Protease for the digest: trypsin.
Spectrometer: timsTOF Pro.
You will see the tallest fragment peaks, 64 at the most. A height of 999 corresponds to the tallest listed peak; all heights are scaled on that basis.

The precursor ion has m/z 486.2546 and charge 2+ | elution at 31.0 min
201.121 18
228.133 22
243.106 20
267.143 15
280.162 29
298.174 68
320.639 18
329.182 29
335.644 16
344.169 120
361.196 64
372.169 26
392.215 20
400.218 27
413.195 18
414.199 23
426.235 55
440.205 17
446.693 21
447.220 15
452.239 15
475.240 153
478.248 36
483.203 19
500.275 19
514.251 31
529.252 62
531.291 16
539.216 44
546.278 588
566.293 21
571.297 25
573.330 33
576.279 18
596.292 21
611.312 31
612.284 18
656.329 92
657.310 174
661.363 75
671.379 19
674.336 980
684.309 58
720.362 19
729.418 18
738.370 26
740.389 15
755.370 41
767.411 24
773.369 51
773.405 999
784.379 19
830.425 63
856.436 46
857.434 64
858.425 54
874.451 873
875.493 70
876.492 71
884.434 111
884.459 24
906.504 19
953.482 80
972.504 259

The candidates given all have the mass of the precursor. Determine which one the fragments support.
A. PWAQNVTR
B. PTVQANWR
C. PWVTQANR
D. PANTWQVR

The peptide is PTVQANWR (B). Matched b and y ions: 1 for A, 9 for B, 1 for C and 1 for D.

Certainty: near certain
Fragment matches: 361.196 (y2+), 475.240 (y3+), 546.278 (y4+), 674.336 (y5+), 773.405 (y6+), 874.451 (y7+), 298.174 (b3+), 426.235 (b4+), 611.312 (b6+), 344.169 (y2-NH3+), 529.252 (y4-NH3+), 657.310 (y5-NH3+), 856.436 (y7-H2O+), 280.162 (b3-H2O+), 201.121 (TV internal), 228.133 (VQ internal), 329.182 (TVQ internal), 372.169 (ANW internal), 400.218 (TVQA internal)